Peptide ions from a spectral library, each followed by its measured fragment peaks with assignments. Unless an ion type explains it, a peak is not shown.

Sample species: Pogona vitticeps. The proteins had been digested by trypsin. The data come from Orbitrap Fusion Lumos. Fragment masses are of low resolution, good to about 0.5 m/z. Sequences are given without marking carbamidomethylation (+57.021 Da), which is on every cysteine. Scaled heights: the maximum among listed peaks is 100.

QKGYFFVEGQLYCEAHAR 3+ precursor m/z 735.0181
239.2 -> 8 = b(4)²⁺ or b(2)-H2O;
372.3 -> 10 = y(6)²⁺;
383.3 -> 10 = y(3);
454.3 -> 19 = y(4);
460.2 -> 8 = b(4)-NH3;
510.4 -> 10 = y(8)²⁺;
583.3 -> 22 = y(5);
584.5 -> 7 = y(5)+i;
593.3 -> 9 = b(10)²⁺;
607.3 -> 8 = b(5)-NH3;
658.3 -> 10 = y(11)-H2O²⁺;
667.6 -> 18 = y(11)²⁺;
717.1 -> 25 = y(12)²⁺;
729.4 -> 47 = precursor-H2O³⁺;
743.4 -> 66 = y(6);
754.5 -> 14 = b(6)-NH3;
771.4 -> 10 = b(6);
790.6 -> 20 = y(13)²⁺;
852.5 -> 17 = b(7)-H2O;
870.5 -> 9 = b(7);
906.4 -> 100 = y(7);
974.1 -> 23 = y(16)²⁺;
982.4 -> 9 = b(8)-NH3;
1019.5 -> 55 = y(8);
1056.6 -> 10 = b(9);
1147.5 -> 13 = y(9);
1167.5 -> 23 = b(10)-NH3;
1184.6 -> 11 = b(10);
1187.6 -> 8 = y(10)-NH3;
1204.6 -> 38 = y(10);
1279.7 -> 13 = b(11)-H2O;
1333.6 -> 32 = y(11);
1432.7 -> 10 = y(12)
ID confidence: secure

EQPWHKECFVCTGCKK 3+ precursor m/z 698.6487
240.1 -> 12 = b(2)-H2O;
258.2 -> 10 = b(2);
593.5 -> 10 = y(5);
662.4 -> 13 = b(10)-H2O²⁺;
671.5 -> 26 = b(10)²⁺;
692.6 -> 59 = precursor-H2O³⁺;
753.4 -> 24 = y(6);
768.6 -> 7 = y(12)-H2O²⁺;
777.6 -> 32 = y(12)²⁺;
852.5 -> 17 = y(7);
853.6 -> 7 = y(7)+i;
870.6 -> 17 = y(13)²⁺;
918.8 -> 100 = y(14)²⁺;
999.5 -> 9 = y(8);
1159.5 -> 8 = y(9);
1288.6 -> 11 = y(10);
1416.7 -> 9 = y(11)
ID confidence: secure

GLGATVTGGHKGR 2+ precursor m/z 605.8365
171.2 -> 6 = b(2);
228.1 -> 15 = b(3);
232.2 -> 6 = y(2);
271.2 -> 13 = a(4);
299.3 -> 8 = b(4);
356.6 -> 8 = y(7)²⁺;
360.3 -> 6 = y(3);
372.3 -> 6 = a(5);
382.3 -> 7 = b(5)-H2O;
400.3 -> 9 = b(5);
406.4 -> 9 = y(8)²⁺;
457.0 -> 27 = y(9)²⁺;
471.3 -> 10 = a(6);
481.3 -> 16 = b(6)-H2O;
492.5 -> 20 = y(10)²⁺;
497.3 -> 7 = y(4);
520.8 -> 54 = y(11)²⁺;
554.3 -> 12 = y(5);
577.4 -> 10 = y(12)²⁺;
582.3 -> 11 = b(7)-H2O;
596.9 -> 47 = precursor-H2O²⁺;
611.4 -> 40 = y(6);
712.4 -> 100 = y(7);
811.5 -> 47 = y(8);
851.4 -> 6 = b(10);
912.5 -> 68 = y(9);
979.6 -> 10 = b(11);
983.5 -> 10 = y(10);
1022.7 -> 6 = y(11)-H2O;
1040.6 -> 36 = y(11)
ID confidence: secure

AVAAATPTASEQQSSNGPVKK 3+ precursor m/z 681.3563
171.2 -> 11 = b(2);
242.1 -> 11 = b(3);
520.2 -> 6 = y(15)³⁺;
528.4 -> 7 = y(5);
601.1 -> 8 = y(18)³⁺ or y(11)²⁺;
730.7 -> 12 = y(14)²⁺;
770.6 -> 18 = y(15)-H2O²⁺;
779.6 -> 100 = y(15)²⁺;
816.4 -> 16 = y(8);
830.2 -> 45 = y(16)²⁺;
856.7 -> 10 = y(17)-H2O²⁺;
865.7 -> 33 = y(17)²⁺;
900.9 -> 16 = y(18)²⁺;
936.7 -> 50 = y(19)²⁺;
944.5 -> 9 = y(9);
1072.8 -> 8 = y(10);
1288.7 -> 14 = y(12);
1359.8 -> 6 = y(13);
1557.8 -> 22 = y(15)
ID confidence: secure

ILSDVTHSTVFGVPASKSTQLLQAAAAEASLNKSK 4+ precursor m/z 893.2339
676.5 -> 18 = y(6);
747.6 -> 24 = y(7);
876.6 -> 28 = y(8);
936.5 -> 13 = b(9)-H2O;
947.6 -> 39 = y(9);
954.5 -> 18 = b(9);
1018.6 -> 43 = y(10);
1071.6 -> 14 = y(11)-H2O;
1089.6 -> 42 = y(11);
1107.9 -> 100 = y(22)²⁺;
1160.6 -> 31 = y(12);
1185.8 -> 15 = y(24)²⁺;
1200.7 -> 19 = b(11);
1257.7 -> 61 = b(12);
1288.7 -> 26 = y(13);
1328.8 -> 14 = a(13);
1356.7 -> 83 = b(13);
1401.8 -> 15 = y(14)
ID confidence: secure